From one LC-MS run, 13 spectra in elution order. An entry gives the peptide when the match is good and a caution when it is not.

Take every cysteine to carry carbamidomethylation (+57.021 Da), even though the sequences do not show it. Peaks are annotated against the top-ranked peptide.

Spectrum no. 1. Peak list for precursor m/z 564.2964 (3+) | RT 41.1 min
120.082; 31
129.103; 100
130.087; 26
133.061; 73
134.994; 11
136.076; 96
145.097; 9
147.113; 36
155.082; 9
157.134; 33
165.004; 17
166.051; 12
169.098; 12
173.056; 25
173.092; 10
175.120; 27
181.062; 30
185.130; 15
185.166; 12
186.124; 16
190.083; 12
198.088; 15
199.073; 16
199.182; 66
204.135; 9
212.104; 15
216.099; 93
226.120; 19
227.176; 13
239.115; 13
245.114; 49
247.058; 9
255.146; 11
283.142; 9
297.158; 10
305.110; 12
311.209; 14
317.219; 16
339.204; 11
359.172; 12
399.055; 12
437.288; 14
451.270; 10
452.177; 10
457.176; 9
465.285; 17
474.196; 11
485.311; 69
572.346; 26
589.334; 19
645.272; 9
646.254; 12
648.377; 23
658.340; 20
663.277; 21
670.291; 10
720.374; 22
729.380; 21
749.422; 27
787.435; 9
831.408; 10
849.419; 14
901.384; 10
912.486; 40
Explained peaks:
| m/z | ion |
|---|---|
| 129.10 | y1-H2O |
| 130.09 | y1-NH3 |
| 147.11 | y1 |
| 339.20 | b3-H2O |
| 589.33 | y5 |
| 658.34 | b6 |
| 720.37 | y6 |
| 729.38 | b7 |
| 831.41 | y7-H2O |
| 849.42 | y7 |
Peptide candidates: {"KIDDVSALEMGNKE(+14.02)K": "25%", "KIDDVSALEMGNK(+14.02)EK": "10%", "something unlisted": "65%"}
The peaks do not settle the modification site.

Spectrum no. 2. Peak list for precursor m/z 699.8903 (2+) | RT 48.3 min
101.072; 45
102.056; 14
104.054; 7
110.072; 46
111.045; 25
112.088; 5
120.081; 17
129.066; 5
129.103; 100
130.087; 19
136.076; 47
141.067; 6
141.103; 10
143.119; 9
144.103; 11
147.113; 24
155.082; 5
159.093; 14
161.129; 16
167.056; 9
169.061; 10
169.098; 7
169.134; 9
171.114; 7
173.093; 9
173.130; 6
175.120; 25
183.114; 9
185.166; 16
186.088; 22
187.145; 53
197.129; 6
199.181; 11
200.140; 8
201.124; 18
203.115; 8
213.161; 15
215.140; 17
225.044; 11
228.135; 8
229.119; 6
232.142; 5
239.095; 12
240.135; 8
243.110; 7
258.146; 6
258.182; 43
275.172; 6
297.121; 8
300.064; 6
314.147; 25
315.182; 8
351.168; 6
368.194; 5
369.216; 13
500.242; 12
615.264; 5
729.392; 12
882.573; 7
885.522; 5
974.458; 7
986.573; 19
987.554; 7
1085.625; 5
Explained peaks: none made
Peptide candidates: no confident match

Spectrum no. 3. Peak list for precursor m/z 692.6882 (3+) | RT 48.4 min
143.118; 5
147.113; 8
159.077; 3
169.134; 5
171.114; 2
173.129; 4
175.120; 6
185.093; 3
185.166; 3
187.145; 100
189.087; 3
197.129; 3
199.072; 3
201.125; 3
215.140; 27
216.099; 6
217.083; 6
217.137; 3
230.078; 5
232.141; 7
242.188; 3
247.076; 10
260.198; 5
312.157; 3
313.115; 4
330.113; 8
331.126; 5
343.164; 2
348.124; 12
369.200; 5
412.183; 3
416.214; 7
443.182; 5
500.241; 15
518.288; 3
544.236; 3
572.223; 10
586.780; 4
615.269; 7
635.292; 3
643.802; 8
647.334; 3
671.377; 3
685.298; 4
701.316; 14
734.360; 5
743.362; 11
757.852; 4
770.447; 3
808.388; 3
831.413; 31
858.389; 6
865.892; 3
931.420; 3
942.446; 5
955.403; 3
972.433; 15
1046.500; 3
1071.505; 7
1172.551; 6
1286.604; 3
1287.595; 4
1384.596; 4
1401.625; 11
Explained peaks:
| m/z | ion |
|---|---|
| 147.11 | y1 |
| 169.13 | b3-H2O++ |
| 242.19 | b2 |
| 260.20 | y2 |
| 416.21 | y7++ |
| 518.29 | y4 |
| 647.33 | y5 |
| 671.38 | b6 |
| 734.36 | y6 |
| 770.45 | b7 |
| 831.41 | y7 |
| 942.45 | y8-NH3 |
| 1046.50 | y9 |
| 1287.60 | y12-H2O |
Peptide candidates: {"IKINDSVTSASQPSEEEIK selected as M+1": "85%", "something unlisted": "15%"}

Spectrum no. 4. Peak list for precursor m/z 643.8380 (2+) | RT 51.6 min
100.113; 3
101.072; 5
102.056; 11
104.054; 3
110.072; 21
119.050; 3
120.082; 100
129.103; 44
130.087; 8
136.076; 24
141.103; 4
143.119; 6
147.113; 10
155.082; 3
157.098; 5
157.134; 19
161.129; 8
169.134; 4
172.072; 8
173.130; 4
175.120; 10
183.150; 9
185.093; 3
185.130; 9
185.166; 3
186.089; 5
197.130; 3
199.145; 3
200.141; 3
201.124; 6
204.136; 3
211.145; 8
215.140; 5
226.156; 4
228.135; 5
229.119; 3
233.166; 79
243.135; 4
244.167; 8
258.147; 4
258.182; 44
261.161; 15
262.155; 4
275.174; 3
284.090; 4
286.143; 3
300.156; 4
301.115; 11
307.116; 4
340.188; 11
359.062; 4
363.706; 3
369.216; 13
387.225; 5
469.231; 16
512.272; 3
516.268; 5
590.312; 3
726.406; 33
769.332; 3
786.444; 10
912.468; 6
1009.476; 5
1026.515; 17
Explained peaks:
| m/z | ion |
|---|---|
| 102.06 | E immonium |
| 120.08 | F immonium |
| 129.10 | y1-H2O |
| 130.09 | y1-NH3 |
| 147.11 | y1 |
| 172.07 | int. NG |
| 183.15 | int. PL-CO |
| 200.14 | int. IN-CO |
| 211.15 | int. PL |
| 215.14 | int. LE-CO |
| 226.16 | y2-H2O |
| 228.14 | int. IN |
| 233.17 | a2 |
| 243.14 | int. LE |
| 244.17 | y2 |
| 261.16 | b2 |
| 301.12 | int. NGE |
| 340.19 | int. EPL |
| 363.71 | y6++ |
| 369.22 | y3-H2O |
| 387.23 | y3 |
| 469.23 | int. EPLE |
| 516.27 | y4 |
| 726.41 | y6 |
| 912.47 | y8 |
| 1026.52 | y9 |
Peptide candidates: {"FINGEPLEE(+14.02)PK": "90%"}

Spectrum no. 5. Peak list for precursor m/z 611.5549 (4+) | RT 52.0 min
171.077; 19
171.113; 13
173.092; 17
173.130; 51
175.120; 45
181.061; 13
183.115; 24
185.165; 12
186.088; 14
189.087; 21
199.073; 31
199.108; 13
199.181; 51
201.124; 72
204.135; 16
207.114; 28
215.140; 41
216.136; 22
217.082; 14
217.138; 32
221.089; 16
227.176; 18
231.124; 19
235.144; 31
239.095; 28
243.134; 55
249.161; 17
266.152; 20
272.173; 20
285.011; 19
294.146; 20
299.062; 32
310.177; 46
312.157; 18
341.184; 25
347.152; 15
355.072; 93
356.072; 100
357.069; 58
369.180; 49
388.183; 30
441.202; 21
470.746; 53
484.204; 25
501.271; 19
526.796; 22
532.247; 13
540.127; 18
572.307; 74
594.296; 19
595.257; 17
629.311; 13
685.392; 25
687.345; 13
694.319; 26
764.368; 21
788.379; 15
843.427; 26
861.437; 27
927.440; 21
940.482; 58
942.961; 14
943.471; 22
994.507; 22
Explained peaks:
| m/z | ion |
|---|---|
| 189.09 | a2 |
| 199.07 | b2-H2O |
| 217.08 | b2 |
| 310.18 | y2 |
| 312.16 | b3-H2O |
| 369.18 | int. PGVD |
| 441.20 | b4-H2O |
| 470.75 | y8++ |
| 572.31 | y4 |
| 687.35 | y5 |
| 843.43 | y7 |
| 861.44 | y15++ |
| 927.44 | b17-NH3++ |
| 940.48 | y8 |
| 942.96 | y16++ |
Peptide candidates: {"ESLEVYGTDDKKHPGVDYVYK selected as M+1": "90%"}

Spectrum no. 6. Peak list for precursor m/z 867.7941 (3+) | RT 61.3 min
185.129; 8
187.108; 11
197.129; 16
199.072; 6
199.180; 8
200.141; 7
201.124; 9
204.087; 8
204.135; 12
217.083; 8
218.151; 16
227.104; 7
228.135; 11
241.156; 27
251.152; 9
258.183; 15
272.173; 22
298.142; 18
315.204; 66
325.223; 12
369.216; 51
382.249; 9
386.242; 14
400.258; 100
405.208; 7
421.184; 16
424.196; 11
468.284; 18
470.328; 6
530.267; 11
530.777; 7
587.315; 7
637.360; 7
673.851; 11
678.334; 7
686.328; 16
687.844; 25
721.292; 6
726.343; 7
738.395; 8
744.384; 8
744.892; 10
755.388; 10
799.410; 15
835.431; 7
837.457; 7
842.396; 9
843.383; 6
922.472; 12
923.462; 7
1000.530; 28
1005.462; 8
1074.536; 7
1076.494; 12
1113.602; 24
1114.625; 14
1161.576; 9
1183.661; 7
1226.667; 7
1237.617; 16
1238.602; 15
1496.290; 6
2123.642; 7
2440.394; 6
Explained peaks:
| m/z | ion |
|---|---|
| 187.11 | b2 |
| 200.14 | y2-H2O |
| 201.12 | y2-NH3 |
| 218.15 | y2 |
| 298.14 | b3-H2O |
| 315.20 | y3 |
| 325.22 | int. PVK |
| 369.22 | y4-NH3 |
| 386.24 | y4 |
| 424.20 | int. TNHA |
| 687.84 | b12++ |
| 738.40 | y7 |
| 744.38 | b13++ |
| 744.89 | b13++ M+1 |
| 755.39 | y13-NH3++ |
| 837.46 | y8 |
| 1000.53 | y9 |
| 1074.54 | b10 |
| 1113.60 | y10 |
| 1237.62 | b11 |
Peptide candidates: {"VSEPVKTEFGYHLIYVTNHAPAK selected as M+1": "99%"}

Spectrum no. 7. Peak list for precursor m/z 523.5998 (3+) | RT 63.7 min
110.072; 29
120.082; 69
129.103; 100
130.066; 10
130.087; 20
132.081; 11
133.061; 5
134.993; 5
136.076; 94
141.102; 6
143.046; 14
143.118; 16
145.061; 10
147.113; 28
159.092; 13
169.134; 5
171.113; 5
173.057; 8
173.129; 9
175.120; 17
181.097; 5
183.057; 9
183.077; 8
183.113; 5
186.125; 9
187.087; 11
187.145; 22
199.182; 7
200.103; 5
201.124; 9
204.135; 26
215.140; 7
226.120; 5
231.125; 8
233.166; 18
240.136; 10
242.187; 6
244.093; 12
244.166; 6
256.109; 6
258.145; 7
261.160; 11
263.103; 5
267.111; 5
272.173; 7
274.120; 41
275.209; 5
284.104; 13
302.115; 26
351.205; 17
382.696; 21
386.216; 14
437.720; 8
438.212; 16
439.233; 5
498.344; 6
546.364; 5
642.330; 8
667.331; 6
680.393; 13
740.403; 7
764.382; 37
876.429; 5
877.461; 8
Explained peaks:
| m/z | ion |
|---|---|
| 110.07 | H immonium |
| 120.08 | F immonium |
| 129.10 | y1-H2O |
| 130.09 | y1-NH3 |
| 136.08 | Y immonium |
| 145.06 | a2 |
| 147.11 | y1 |
| 173.06 | b2 |
| 186.13 | y2-H2O |
| 204.14 | y2 |
| 258.15 | a3 |
| 351.21 | y3 |
| 439.23 | y7++ |
| 642.33 | y10++ |
| 740.40 | y6 |
| 877.46 | y7 |
Peptide candidates: {"N(+0.98)GLYDKHEFIFGK": "98%"}

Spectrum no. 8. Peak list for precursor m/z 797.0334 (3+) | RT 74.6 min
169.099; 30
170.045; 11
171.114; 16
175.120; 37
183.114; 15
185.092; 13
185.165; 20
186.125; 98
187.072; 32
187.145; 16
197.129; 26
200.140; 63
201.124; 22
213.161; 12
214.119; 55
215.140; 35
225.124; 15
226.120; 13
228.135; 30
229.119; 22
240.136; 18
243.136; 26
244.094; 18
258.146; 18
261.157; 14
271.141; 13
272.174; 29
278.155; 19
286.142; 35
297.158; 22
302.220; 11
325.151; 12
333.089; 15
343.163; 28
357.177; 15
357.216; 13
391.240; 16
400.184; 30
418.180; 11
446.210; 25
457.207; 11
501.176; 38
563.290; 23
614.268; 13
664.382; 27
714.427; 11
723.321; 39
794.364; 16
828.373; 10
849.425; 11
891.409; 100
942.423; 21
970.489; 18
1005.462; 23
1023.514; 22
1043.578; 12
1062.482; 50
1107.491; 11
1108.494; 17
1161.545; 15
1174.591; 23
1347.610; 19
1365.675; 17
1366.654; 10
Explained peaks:
| m/z | ion |
|---|---|
| 186.13 | a2 |
| 214.12 | b2 |
| 244.09 | int. ADG |
| 271.14 | b3 |
| 278.16 | y2 |
| 286.14 | int. VGE |
| 333.09 | int. CGD |
| 343.16 | int. ADGV |
| 357.18 | int. GEVA |
| 391.24 | y3 |
| 400.18 | b4 |
| 446.21 | y8++ |
| 501.18 | int. PACGD |
| 563.29 | y5 |
| 614.27 | int. PACGDI |
| 723.32 | y6 |
| 794.36 | y7 |
| 891.41 | y8 |
| 942.42 | b10 |
| 1005.46 | y9 |
| 1062.48 | y10 |
| 1161.55 | y11 |
| 1347.61 | y13 |
Peptide candidates: {"NVGEVAEADGVGEVGNPACGDIMK selected as M+1": "99%"}

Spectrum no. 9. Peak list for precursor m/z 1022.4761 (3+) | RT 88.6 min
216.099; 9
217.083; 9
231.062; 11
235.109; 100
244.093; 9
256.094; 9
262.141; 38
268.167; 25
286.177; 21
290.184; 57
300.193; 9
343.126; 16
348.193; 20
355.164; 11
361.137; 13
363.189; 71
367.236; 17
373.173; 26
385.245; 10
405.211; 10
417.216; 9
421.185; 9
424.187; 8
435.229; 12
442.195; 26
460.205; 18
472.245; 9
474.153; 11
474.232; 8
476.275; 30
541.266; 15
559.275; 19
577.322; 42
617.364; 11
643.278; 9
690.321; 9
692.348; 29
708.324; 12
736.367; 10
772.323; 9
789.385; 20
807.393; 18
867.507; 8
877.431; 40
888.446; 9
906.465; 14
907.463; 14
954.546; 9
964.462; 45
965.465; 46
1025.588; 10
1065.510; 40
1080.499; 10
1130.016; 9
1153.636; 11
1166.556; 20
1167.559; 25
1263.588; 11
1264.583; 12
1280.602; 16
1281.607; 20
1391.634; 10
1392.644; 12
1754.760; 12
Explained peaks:
| m/z | ion |
|---|---|
| 216.10 | int. NT |
| 217.08 | int. DT |
| 231.06 | int. DD |
| 235.11 | b2 |
| 244.09 | int. DQ |
| 262.14 | y2 |
| 268.17 | int. VVS-H2O |
| 286.18 | int. VVS |
| 300.19 | int. TVV |
| 348.19 | b3 |
| 361.14 | int. SGDT |
| 363.19 | y3 |
| 373.17 | int. LSGD |
| 385.25 | int. VVVS |
| 417.22 | b4-H2O |
| 435.23 | b4 |
| 474.23 | b5-H2O |
| 476.28 | y4 |
| 577.32 | y5 |
| 692.35 | y6 |
| 708.32 | b7 |
| 789.39 | b8-H2O |
| 807.39 | b8 |
| 877.43 | y8 |
| 888.45 | b9-H2O |
| 906.47 | b9 |
| 907.46 | b9 M+1 |
| 964.46 | y9 |
| 965.47 | y9 M+1 |
| 1065.51 | y10 |
| 1130.02 | y21++ |
| 1166.56 | y11 |
| 1167.56 | y11 M+1 |
| 1280.60 | y12 |
| 1281.61 | y12 M+1 |
| 1391.63 | y13-NH3 |
| 1392.64 | y13-NH3 M+1 |
Peptide candidates: {"AYLSGDTVVVSVVDDDQNTTSGQDTLTDK with a sodium ion in place of a proton (+21.982 Da) (unlocalised)": "90%"}

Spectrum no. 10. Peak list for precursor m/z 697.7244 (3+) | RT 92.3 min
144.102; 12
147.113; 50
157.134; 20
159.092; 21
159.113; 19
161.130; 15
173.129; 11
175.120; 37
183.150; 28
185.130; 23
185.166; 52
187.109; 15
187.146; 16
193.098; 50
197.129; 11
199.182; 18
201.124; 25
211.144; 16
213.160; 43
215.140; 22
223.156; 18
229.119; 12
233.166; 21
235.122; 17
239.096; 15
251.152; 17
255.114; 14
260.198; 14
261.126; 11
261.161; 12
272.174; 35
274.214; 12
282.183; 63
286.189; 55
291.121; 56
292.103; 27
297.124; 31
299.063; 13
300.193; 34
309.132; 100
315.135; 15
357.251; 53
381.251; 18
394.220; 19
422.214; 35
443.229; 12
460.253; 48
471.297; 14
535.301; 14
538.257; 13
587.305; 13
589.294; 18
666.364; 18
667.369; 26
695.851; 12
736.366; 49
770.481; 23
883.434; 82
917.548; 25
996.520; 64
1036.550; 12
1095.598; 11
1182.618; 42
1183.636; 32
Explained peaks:
| m/z | ion |
|---|---|
| 147.11 | y1 |
| 260.20 | y2 |
| 282.18 | int. SVL-H2O |
| 291.12 | b3-H2O |
| 292.10 | b3-NH3 |
| 300.19 | int. SVL |
| 309.13 | b3 |
| 357.25 | y3 |
| 394.22 | a4 |
| 422.21 | b4 |
| 471.30 | y4 |
| 535.30 | b5 |
| 587.31 | b11++ |
| 695.85 | b13-NH3++ |
| 770.48 | y7 |
| 917.55 | y8 |
| 1036.55 | b10 |
Peptide candidates: {"GNHIITSAIEHFSVLNPLK selected as M+1": "99%"}

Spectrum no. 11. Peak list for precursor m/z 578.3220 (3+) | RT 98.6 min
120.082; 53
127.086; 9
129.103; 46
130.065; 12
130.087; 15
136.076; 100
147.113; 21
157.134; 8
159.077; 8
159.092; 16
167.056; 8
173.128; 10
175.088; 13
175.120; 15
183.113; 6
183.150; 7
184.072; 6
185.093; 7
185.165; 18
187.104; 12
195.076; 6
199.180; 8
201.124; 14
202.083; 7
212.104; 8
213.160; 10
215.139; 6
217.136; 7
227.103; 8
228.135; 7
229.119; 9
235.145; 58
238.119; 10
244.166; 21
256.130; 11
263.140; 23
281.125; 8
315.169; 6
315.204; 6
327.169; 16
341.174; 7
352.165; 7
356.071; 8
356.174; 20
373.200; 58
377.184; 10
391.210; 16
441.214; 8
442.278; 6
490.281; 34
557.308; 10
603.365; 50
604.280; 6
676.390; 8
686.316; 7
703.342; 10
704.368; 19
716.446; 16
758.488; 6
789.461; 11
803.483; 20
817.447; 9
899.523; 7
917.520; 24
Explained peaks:
| m/z | ion |
|---|---|
| 120.08 | F immonium |
| 129.10 | y1-H2O |
| 130.09 | y1-NH3 |
| 147.11 | y1 |
| 244.17 | y2 |
| 315.20 | y3 |
| 557.31 | b5 |
| 704.37 | b6 |
Peptide candidates: {"TRVEAFLEQLMVAPK selected as M+1": "80%", "something unlisted": "20%"}

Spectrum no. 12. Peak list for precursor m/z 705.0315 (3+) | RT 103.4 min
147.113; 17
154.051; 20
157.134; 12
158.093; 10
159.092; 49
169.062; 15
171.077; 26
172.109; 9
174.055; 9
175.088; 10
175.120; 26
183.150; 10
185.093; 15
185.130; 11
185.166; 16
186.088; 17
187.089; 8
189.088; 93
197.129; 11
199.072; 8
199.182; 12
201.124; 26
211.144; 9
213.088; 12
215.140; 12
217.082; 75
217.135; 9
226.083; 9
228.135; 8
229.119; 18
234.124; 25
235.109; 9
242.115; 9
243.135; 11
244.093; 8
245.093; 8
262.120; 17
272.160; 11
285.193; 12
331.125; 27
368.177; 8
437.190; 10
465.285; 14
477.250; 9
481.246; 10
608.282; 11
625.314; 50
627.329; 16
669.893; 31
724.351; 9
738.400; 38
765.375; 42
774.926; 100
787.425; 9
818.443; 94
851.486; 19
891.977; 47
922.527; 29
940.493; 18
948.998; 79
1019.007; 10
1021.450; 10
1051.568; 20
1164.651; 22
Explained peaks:
| m/z | ion |
|---|---|
| 157.13 | int. AL-CO |
| 172.11 | y1-NH3 |
| 185.09 | int. SP |
| 185.13 | int. AL |
| 189.09 | a2 |
| 199.07 | b2-H2O |
| 215.14 | int. LE-CO |
| 217.08 | b2 |
| 226.08 | int. EN-H2O |
| 234.12 | int. NF-CO |
| 235.11 | int. FS |
| 243.14 | int. LE |
| 244.09 | int. EN |
| 262.12 | int. NF |
| 285.19 | y2-NH3 |
| 331.13 | b3 |
| 437.19 | int. ICY |
| 465.29 | y3 |
| 625.31 | y4 |
| 627.33 | int. PMRLE |
| 738.40 | y5 |
| 774.93 | y12++ |
| 818.44 | y13++ |
| 851.49 | y6 |
| 891.98 | y14++ |
| 922.53 | y7 |
| 940.49 | y15-NH3++ |
| 949.00 | y15++ |
| 1051.57 | y8 |
| 1164.65 | y9 |
Peptide candidates: {"SENFSPMRLEALICYIR(+14.02)": "45%", "something unlisted": "55%"}

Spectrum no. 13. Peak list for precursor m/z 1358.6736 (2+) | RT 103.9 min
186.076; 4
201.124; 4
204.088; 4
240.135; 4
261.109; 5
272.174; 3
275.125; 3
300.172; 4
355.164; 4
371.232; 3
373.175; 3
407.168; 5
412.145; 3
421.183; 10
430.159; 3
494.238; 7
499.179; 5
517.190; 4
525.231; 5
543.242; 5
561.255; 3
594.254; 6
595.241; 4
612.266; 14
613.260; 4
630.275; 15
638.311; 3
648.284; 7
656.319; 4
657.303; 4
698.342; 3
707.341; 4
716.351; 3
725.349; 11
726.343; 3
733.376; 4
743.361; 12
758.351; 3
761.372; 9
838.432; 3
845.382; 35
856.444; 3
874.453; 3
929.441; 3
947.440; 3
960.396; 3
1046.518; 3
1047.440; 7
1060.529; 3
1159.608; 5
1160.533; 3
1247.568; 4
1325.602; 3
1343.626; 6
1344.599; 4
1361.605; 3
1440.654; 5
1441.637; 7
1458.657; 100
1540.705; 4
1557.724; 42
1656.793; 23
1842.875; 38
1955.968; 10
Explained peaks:
| m/z | ion |
|---|---|
| 201.12 | b2 |
| 300.17 | int. IW |
| 371.23 | int. GSLI |
| 373.18 | int. DGSL |
| 494.24 | y4 |
| 543.24 | b6-H2O |
| 561.26 | b6 |
| 630.28 | b7-H2O |
| 648.28 | b7 |
| 657.30 | y5 |
| 733.38 | a8 |
| 743.36 | b8-H2O |
| 758.35 | y6 |
| 761.37 | b8 |
| 845.38 | y7 |
| 856.44 | b9-H2O |
| 874.45 | b9 |
| 1047.44 | y9 |
| 1060.53 | b10 |
| 1159.61 | b11 |
| 1160.53 | y10 |
| 1247.57 | y11 |
| 1361.61 | y12 |
| 1440.65 | y13-H2O |
| 1441.64 | y13-NH3 |
| 1458.66 | y13 |
| 1540.71 | y14-NH3 |
| 1557.72 | y14 |
| 1656.79 | y15 |
| 1842.88 | y16 |
| 1955.97 | y17 |
Peptide candidates: {"ISSTDGSLIWVVPNSLSDSTYGFRD": "99%"}

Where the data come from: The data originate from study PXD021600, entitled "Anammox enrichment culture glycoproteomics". Organisms in this study: Candidatus Kuenenia stuttgartensis and Candidatus Brocadia sapporoensis. Experimental condition: material: enrichment culture biomass. Digestion protease: trypsin. Instrument: Q Exactive, HCD.